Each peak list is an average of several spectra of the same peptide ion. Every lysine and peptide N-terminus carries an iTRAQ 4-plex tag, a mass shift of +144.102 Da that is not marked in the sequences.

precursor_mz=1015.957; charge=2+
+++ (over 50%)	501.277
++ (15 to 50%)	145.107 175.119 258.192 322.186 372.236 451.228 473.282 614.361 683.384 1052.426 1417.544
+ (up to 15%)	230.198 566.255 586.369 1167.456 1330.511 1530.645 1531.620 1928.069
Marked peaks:
145.11,whole tag
175.12,y1
230.20,a1
258.19,b1
322.19,y2
372.24,b2
451.23,y3
473.28,a3
501.28,b3
566.26,y4
586.37,a4
614.36,b4
683.38,b5-H2O
1052.43,y8
1167.46,y9
1330.51,y10
1417.54,y11
Top hit: LNEISYDNNEEDEFR
Assignment confidence: confident
Not ruled out: none close
Share of listed intensity explained: 94%
Order taken from the database: N8-E11

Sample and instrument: In terms of species, the sample is from Plasmodium falciparum. Fragmentation type: HCD.